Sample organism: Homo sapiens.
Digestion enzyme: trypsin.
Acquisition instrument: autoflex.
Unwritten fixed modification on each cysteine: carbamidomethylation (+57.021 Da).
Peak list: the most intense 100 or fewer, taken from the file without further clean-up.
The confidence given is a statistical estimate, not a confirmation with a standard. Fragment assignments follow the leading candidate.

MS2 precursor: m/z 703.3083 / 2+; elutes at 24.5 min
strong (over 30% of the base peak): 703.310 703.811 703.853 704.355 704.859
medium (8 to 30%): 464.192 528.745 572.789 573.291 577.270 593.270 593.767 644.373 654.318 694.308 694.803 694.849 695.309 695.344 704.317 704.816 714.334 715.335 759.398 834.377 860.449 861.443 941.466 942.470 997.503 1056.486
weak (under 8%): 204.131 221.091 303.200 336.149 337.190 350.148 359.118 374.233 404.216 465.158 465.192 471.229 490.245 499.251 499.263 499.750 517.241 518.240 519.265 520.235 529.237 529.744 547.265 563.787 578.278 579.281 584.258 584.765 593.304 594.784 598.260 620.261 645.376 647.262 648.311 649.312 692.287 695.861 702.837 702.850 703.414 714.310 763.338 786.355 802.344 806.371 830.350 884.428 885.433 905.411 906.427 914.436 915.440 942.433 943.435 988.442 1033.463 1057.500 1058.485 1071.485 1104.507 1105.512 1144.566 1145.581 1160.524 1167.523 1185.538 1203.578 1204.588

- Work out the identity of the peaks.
  y_3 +ECR (464.192) | y_4 +L (577.270) | y_5 +H (714.334) | y_7 +GI (884.428) | y_8 +G (941.466) | y_8++ (471.229) | y_9 +D (1056.486) | y_9++ (528.745) | y_10 +E (1185.538) | y_10++ (593.270) | b_2 +GY (221.091) | b_4 +ED (465.158) | b_7 +GGI (692.287) | b_9 +HL (942.433) | b_10 +E (1071.485) | y_9-NH3++ (520.235) | y_10-H2O (1167.523) | y_10-H2O++ (584.258) | a_9 (914.436) | p-H2O++ (694.308) | p-NH3++ (694.803) | p++ (703.310) | internal EDGG (359.118) | y_3 iso1 (465.192) | y_4 iso1 (578.278) | y_10-H2O++ iso1 (584.765) | y_10++ iso1 (593.767) | p-NH3++ iso1 (695.309) | p++ iso1 (703.811) | p++ iso2 (704.317) | p++ iso3 (704.816) | y_5 iso1 (715.335) | y_7 iso1 (885.433) | y_8 iso1 (942.470) | b_9 iso1 (943.435)

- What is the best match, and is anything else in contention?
  1. GYEDGGIHLECR [confident, 99%]
Apparently also in the isolation window: VYFHTDAAQAVGK/2 at m/z 703.85, with y_2 (204.131) | y_3 (303.200) | b_4 (547.265) | y_7 (644.373) | b_5 (648.311) | y_8 (759.398) | b_6 (763.338) | b_7 (834.377) | y_9 (860.449) | b_8 (905.411) | y_10 (997.503) | b_9 (1033.463) | b_10 (1104.507) | y_11 (1144.566) | b_11 (1203.578)